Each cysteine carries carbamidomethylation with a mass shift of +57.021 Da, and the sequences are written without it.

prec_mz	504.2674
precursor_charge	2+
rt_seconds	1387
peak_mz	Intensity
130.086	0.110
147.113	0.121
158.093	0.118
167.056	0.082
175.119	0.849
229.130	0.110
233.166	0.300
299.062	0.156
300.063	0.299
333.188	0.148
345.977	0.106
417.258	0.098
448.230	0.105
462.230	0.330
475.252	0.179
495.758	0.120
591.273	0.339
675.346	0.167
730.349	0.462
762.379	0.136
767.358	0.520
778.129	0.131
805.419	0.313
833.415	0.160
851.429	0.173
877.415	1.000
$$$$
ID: IFREESAR (99%)
Modified residues: none
Calculated mass: 1006.5196 Da
Intensity explained: 70%
From protein: non-specific serine/threonine protein kinase (KK1_042697, A0A151R110)
Position in protein: 710-717
Observed mass: 1006.520 Da
Order taken from the database: I1-R3
Ions assigned: y1 at 175.12; y3 at 333.19; y4 at 462.23; y5 at 591.27; b3 at 417.26; b5 at 675.35; b6 at 762.38; b7 at 833.42; y1-NH3 at 158.09; y2-NH3 at 229.13; y6-NH3 at 730.35; y7-NH3 at 877.42; a2 at 233.17; a7 at 805.42; prec-NH3^2 at 495.76

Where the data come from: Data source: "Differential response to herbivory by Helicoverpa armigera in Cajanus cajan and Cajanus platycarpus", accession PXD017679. The analysed material came from Cajanus cajan. The sample: material: leaf. The protease here was trypsin. Recorded on Q Exactive HF.